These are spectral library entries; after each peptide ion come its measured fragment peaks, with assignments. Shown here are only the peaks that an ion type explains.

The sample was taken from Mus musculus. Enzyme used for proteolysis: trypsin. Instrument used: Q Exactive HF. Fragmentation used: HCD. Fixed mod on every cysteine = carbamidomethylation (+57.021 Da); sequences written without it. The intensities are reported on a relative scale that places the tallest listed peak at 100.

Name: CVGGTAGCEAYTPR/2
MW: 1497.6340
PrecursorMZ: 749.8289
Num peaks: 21
133.04 16 a1
136.08 19 Y immonium
158.09 4 y1-NH3
175.12 10 y1
232.11 100 a2
255.15 5 y2-NH3
260.11 13 b2
272.17 17 y2
287.14 3 int(GGTA)
317.13 7 b3
373.22 9 y3
536.28 5 y4
607.32 13 y5
736.36 4 y6
896.39 7 y7
953.42 25 y8
1024.45 13 y9
1125.50 6 y10
1182.52 10 y11
1221.53 6 y12-H2O
1239.54 43 y12
Certainty: confident, 99%